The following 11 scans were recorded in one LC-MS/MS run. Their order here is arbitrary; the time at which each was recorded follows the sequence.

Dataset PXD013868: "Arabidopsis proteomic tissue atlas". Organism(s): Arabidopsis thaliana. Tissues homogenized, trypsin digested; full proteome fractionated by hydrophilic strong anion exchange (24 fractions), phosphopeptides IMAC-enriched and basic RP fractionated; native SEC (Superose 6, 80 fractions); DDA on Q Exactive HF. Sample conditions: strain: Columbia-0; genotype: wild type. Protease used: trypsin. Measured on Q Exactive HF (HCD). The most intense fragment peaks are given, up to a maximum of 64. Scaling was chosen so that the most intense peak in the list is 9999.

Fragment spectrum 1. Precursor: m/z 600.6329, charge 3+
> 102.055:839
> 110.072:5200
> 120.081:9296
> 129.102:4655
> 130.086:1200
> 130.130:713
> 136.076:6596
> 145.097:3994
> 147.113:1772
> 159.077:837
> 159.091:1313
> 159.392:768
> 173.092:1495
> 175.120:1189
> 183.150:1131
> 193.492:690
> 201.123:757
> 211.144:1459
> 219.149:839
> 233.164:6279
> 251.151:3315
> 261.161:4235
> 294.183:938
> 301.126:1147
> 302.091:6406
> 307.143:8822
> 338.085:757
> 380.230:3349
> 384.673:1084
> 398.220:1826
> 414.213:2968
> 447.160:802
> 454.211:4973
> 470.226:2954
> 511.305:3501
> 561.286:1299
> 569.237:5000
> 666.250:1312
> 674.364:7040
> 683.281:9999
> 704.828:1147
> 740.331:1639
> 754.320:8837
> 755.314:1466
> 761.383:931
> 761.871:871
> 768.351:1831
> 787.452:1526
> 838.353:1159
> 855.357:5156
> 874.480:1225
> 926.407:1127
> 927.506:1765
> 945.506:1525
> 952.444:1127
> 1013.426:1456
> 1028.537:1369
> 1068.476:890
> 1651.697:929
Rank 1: IFIHYLSATANDFC(+57.02)K (high, 99%)
Fragment ions: 110.072 = immonium H, 120.081 = immonium F, 129.102 = y1-H2O, 130.086 = y1-NH3, 136.076 = immonium Y, 145.097 = internal AT-CO, 147.113 = y1, 159.077 = internal SA, 173.092 = internal AT, 201.123 = internal LS, 233.164 = a2, 251.151 = internal IH, 261.161 = b2, 301.126 = internal HY, 307.143 = y2, 398.220 = internal FIH, 414.213 = internal IHY, 454.211 = y3, 511.305 = b4, 569.237 = y4, 666.250 = y5-NH3, 674.364 = b5, 683.281 = y5, 704.828 = y12-H2O²⁺, 754.320 = y6, 787.452 = b6, 838.353 = y7-NH3, 855.357 = y7, 874.480 = b7, 926.407 = y8, 927.506 = b8-H2O, 945.506 = b8, 1013.426 = y9
Elution time: 80.5 minutes

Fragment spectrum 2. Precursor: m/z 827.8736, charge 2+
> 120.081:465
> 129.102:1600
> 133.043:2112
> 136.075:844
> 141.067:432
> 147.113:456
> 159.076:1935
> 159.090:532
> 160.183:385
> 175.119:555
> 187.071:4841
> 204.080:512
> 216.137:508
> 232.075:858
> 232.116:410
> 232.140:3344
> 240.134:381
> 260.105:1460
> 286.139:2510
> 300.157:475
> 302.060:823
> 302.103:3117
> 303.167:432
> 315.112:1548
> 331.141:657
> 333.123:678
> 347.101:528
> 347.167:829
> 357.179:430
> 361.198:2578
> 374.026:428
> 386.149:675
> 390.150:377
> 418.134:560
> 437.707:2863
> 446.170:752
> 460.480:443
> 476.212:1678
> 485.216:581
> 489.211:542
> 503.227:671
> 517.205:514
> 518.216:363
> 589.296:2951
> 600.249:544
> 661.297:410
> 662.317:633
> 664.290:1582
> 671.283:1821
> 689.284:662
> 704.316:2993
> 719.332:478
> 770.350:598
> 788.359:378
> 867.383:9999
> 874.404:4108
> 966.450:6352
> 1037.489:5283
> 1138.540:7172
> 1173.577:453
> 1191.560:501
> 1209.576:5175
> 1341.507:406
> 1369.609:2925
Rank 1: GEVC(+57.02)ATAVYDLEDGR (high, 99%)
Fragment ions: 133.043 = immonium C(cam), 136.075 = immonium Y, 159.076 = a2, 175.119 = y1, 187.071 = b2, 204.080 = internal C(+57.02)A-CO, 232.075 = internal C(+57.02)A, 232.140 = y2, 260.105 = internal VC(+57.02), 286.139 = b3, 315.112 = internal C(+57.02)AT-H2O, 331.141 = internal VC(+57.02)A, 333.123 = internal C(+57.02)AT, 347.167 = y3, 446.170 = b4, 476.212 = y4, 489.211 = a5, 517.205 = b5, 589.296 = y5, 600.249 = b6-H2O, 661.297 = a7, 671.283 = b7-H2O, 689.284 = b7, 704.316 = y6, 770.350 = b8-H2O, 788.359 = b8, 867.383 = y7, 966.450 = y8, 1037.489 = y9, 1138.540 = y10, 1191.560 = y11-H2O, 1209.576 = y11, 1369.609 = y12
Elution time: 71.2 minutes

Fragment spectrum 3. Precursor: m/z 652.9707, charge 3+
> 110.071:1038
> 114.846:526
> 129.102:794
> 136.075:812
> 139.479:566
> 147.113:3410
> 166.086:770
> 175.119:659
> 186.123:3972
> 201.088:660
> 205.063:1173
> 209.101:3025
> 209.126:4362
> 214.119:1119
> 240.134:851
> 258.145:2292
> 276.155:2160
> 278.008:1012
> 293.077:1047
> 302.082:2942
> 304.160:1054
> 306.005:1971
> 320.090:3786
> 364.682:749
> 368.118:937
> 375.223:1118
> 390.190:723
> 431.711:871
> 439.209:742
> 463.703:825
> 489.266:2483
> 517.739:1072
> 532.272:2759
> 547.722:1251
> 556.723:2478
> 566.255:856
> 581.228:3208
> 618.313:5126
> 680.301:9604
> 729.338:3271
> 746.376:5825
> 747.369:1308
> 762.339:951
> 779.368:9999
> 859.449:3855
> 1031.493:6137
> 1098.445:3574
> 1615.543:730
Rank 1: NVDHDVVM(+15.99)GDLQENVEK (high, 99%)
Fragment ions: 110.071 = immonium H, 129.102 = y1-H2O, 147.113 = y1, 186.123 = a2, 205.063 = internal M(+15.99)G, 214.119 = b2, 258.145 = y2-H2O, 276.155 = y2, 320.090 = internal M(+15.99)GD, 364.682 = y6-H2O²⁺, 368.118 = internal DHD, 375.223 = y3, 390.190 = b7²⁺, 463.703 = b8²⁺, 489.266 = y4, 581.228 = b5, 618.313 = y5, 680.301 = b6, 729.338 = y6-NH3, 746.376 = y6, 762.339 = b7-NH3, 779.368 = b7, 859.449 = y7, 1031.493 = y9, 1098.445 = b10
Elution time: 50.3 minutes

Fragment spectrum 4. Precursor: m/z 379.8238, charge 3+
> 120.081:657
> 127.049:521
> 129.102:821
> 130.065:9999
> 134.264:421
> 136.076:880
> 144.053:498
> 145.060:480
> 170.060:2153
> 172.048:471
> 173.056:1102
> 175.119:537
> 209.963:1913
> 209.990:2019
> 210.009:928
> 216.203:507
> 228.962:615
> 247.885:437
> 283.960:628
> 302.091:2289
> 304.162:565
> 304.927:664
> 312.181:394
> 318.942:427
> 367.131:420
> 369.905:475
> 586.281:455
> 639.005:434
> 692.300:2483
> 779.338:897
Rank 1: GDWSC(+57.02)EVER (fairly high, 90%)
Fragment ions: 145.060 = a2, 173.056 = b2, 175.119 = y1, 304.162 = y2, 692.300 = y5, 779.338 = y6
Elution time: 46.3 minutes

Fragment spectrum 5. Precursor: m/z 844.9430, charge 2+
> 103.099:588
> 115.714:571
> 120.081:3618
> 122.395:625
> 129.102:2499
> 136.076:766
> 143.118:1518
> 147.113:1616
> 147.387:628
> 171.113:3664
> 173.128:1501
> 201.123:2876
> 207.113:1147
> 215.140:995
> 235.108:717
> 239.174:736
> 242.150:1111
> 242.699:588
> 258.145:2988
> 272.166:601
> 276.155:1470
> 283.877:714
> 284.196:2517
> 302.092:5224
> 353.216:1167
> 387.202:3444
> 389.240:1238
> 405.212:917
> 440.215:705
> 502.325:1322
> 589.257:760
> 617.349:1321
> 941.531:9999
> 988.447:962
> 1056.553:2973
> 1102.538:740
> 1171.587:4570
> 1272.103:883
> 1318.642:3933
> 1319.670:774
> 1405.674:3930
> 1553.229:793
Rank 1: IGLSFDDPNIDLIEK (high, 99%)
Fragment ions: 120.081 = immonium F, 129.102 = y1-H2O, 143.118 = a2, 147.113 = y1, 171.113 = b2, 173.128 = internal LS-CO, 201.123 = internal LS, 207.113 = internal SF-CO, 235.108 = internal SF, 258.145 = y2-H2O, 276.155 = y2, 284.196 = b3, 353.216 = b4-H2O, 389.240 = y3, 405.212 = internal GLSF, 440.215 = internal DPNI, 502.325 = y4, 617.349 = y5, 941.531 = y8, 1056.553 = y9, 1171.587 = y10, 1318.642 = y11, 1405.674 = y12
Elution time: 99.3 minutes

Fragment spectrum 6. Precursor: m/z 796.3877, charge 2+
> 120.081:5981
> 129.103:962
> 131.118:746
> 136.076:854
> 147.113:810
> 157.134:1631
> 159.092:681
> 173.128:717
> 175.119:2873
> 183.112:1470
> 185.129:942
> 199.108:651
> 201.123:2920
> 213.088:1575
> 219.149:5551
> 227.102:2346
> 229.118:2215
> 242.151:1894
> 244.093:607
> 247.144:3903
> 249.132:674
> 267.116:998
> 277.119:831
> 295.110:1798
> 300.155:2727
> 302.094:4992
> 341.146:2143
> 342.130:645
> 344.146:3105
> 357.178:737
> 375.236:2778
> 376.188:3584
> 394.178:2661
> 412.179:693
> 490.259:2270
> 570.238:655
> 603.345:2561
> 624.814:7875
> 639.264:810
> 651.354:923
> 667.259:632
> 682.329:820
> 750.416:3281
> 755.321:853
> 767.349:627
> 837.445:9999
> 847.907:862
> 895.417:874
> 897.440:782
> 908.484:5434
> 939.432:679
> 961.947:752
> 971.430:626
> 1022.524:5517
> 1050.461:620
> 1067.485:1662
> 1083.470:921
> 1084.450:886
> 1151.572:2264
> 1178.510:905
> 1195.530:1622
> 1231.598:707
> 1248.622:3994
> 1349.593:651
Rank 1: LDDPENASFLDSIR (fairly high, 90%)
Fragment ions: 120.081 = immonium F, 175.119 = y1, 199.108 = internal PE-CO, 201.123 = a2, 213.088 = internal DP, 227.102 = internal PE, 229.118 = b2, 244.093 = internal EN, 341.146 = internal PEN, 342.130 = internal DPE, 344.146 = b3, 375.236 = y3, 376.188 = internal FLD, 412.179 = internal PENA, 490.259 = y4, 570.238 = b5, 603.345 = y5, 624.814 = y11²⁺, 667.259 = b6-NH3, 682.329 = y12²⁺, 750.416 = y6, 755.321 = b7, 837.445 = y7, 908.484 = y8, 1022.524 = y9, 1151.572 = y10, 1231.598 = y11-NH3, 1248.622 = y11
Elution time: 84.7 minutes

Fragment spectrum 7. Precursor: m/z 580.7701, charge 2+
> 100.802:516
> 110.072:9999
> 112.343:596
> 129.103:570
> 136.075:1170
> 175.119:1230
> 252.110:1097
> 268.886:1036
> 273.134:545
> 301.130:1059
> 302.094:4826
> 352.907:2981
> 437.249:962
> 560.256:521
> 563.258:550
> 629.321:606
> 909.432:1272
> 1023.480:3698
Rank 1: HNDEIDYVR (high, 99%)
Fragment ions: 110.072 = immonium H, 136.075 = immonium Y, 175.119 = y1, 252.110 = b2, 437.249 = y3, 909.432 = y7, 1023.480 = y8
Elution time: 38.3 minutes

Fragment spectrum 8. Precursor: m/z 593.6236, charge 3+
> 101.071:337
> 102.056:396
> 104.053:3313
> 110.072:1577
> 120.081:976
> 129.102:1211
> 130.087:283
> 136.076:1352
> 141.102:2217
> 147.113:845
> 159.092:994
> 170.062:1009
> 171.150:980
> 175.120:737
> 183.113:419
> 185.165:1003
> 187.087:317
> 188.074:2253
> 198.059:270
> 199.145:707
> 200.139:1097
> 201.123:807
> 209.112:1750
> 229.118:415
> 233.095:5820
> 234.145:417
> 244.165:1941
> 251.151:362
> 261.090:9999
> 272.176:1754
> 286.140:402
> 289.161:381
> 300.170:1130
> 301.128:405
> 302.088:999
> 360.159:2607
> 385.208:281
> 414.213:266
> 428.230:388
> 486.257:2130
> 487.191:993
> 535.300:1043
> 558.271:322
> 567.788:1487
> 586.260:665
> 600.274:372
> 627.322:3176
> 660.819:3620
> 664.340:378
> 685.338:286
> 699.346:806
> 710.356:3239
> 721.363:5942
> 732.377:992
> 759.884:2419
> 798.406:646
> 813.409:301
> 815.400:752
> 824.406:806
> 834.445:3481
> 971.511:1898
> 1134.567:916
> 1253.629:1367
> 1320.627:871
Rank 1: MEVVGEYHIGEFVNR (high, 99%)
Fragment ions: 102.056 = immonium E, 104.053 = immonium M, 110.072 = immonium H, 120.081 = immonium F, 136.076 = immonium Y, 171.150 = internal VV-CO, 175.120 = y1, 199.145 = internal VV, 201.123 = internal EV-CO, 229.118 = internal EV, 233.095 = a2, 251.151 = internal HI, 261.090 = b2, 286.140 = internal VGE, 289.161 = y2, 301.128 = internal YH, 360.159 = b3, 385.208 = internal EVVG, 414.213 = internal YHI, 486.257 = y8²⁺, 487.191 = internal GEYH, 535.300 = y4, 567.788 = y9²⁺, 660.819 = y11²⁺, 664.340 = y5, 710.356 = y12²⁺, 721.363 = y6, 759.884 = y13²⁺, 815.400 = y14-H2O²⁺, 824.406 = y14²⁺, 834.445 = y7, 971.511 = y8, 1134.567 = y9, 1320.627 = y11
Elution time: 77.3 minutes

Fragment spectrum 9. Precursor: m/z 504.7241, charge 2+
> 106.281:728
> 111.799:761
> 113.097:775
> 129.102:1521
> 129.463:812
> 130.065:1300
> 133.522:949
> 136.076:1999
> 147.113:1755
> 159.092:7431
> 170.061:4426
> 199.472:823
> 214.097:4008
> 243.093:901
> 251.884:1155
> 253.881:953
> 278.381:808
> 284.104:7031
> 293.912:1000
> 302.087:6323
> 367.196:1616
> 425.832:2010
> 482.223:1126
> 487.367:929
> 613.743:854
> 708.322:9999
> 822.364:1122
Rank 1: WNPEDGYK (high, 99%)
Fragment ions: 129.102 = y1-H2O, 136.076 = immonium Y, 147.113 = y1, 159.092 = immonium W, 284.104 = b2-NH3, 367.196 = y3, 482.223 = y4, 708.322 = y6, 822.364 = y7
Elution time: 48.7 minutes

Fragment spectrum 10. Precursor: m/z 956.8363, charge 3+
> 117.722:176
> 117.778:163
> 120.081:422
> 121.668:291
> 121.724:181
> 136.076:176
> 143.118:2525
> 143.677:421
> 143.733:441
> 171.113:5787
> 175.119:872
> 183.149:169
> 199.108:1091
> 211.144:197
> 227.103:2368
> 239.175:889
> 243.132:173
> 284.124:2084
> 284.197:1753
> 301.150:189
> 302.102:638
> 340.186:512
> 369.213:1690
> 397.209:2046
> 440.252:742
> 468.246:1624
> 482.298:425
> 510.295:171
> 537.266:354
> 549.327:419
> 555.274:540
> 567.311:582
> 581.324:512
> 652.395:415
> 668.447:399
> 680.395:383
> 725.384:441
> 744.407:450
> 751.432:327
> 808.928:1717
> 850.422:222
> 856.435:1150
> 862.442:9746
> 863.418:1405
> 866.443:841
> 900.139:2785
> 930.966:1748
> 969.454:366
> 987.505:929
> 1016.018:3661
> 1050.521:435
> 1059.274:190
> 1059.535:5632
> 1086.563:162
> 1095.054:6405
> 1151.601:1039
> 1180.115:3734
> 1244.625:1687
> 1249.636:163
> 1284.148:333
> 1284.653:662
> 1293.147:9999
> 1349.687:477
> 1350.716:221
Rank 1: AVLPEGLASGIEDEFNESWRPALLVR (high, 99%)
Fragment ions: 120.081 = immonium F, 143.118 = a2, 171.113 = b2, 175.119 = y1, 183.149 = internal LP-CO, 199.108 = internal PE-CO, 211.144 = internal LP, 227.103 = internal PE, 243.132 = internal IE, 284.124 = internal PEG, 284.197 = b3, 340.186 = internal LPE, 397.209 = internal LPEG, 468.246 = internal PEGLA, 482.298 = a5, 510.295 = b5, 549.327 = y9²⁺, 555.274 = internal PEGLAS, 567.311 = b6, 668.447 = y6, 680.395 = b7, 744.407 = y12²⁺, 751.432 = b8, 808.928 = y13²⁺, 862.442 = y23³⁺, 866.443 = y14²⁺, 930.966 = y15²⁺, 987.505 = y16²⁺, 1016.018 = y17²⁺, 1050.521 = y18-H2O²⁺, 1059.535 = y18²⁺, 1095.054 = y19²⁺, 1151.601 = y20²⁺, 1180.115 = y21²⁺, 1244.625 = y22²⁺, 1284.148 = y23-H2O²⁺, 1284.653 = y23-NH3²⁺, 1293.147 = y23²⁺, 1349.687 = y24²⁺
Elution time: 119.5 minutes

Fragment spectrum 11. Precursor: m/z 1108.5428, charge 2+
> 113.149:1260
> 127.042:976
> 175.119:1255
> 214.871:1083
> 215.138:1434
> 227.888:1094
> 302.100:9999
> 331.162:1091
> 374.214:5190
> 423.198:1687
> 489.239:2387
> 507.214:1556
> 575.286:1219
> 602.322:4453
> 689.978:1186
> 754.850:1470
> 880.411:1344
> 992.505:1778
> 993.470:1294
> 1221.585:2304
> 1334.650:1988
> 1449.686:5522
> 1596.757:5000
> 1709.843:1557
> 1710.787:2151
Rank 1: ANSSFLFDLNDQYVLDAQR (fairly high, 90%)
Fragment ions: 175.119 = y1, 374.214 = y3, 489.239 = y4, 507.214 = b5, 602.322 = y5, 992.505 = y8, 1221.585 = y10, 1334.650 = y11, 1449.686 = y12, 1596.757 = y13, 1709.843 = y14, 1710.787 = b15-NH3
Elution time: 103.6 minutes